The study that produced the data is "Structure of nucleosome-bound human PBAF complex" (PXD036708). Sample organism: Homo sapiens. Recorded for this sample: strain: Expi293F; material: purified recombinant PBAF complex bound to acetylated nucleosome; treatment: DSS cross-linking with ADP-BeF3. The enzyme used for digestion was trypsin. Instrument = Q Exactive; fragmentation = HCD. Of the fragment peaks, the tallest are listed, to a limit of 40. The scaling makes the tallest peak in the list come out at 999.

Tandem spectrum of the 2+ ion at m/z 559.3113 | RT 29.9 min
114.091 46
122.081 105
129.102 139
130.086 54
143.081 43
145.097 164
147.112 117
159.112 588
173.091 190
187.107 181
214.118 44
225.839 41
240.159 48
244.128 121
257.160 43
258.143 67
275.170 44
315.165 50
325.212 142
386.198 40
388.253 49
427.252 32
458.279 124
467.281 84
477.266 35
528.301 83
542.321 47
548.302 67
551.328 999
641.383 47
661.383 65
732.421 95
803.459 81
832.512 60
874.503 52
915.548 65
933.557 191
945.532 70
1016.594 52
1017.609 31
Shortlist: {"TAAAAALASAATK": "high"}
Modifications: none | Calculated monoisotopic mass: 1116.6139 Da | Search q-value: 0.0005 | Protein: SWI/SNF complex subunit SMARCC1 (SMARCC1, Q92922) | Residues: 868-880 | Organism: Homo sapiens | Order not shown by the fragments: T1-A2, S9-T12
Interpreted peaks:
114.091 46 ?
122.081 105 ?
129.102 139 y1-H2O
130.086 54 y1-NH3
143.081 43 ?
145.097 164 a2
147.112 117 y1
159.112 588 ?
173.091 190 b2
187.107 181 ?
214.118 44 int AAA
225.839 41 ?
240.159 48 ?
244.128 121 b3
257.160 43 ?
258.143 67 ?
275.170 44 ?
315.165 50 b4
325.212 142 ?
386.198 40 b5
388.253 49 ?
427.252 32 ?
458.279 124 ?
467.281 84 ?
477.266 35 y5
528.301 83 ?
542.321 47 ?
548.302 67 y6
551.328 999 ?
641.383 47 ?
661.383 65 y7
732.421 95 y8
803.459 81 y9
832.512 60 ?
874.503 52 y10
915.548 65 ?
933.557 191 ?
945.532 70 y11
1016.594 52 ?
1017.609 31 ?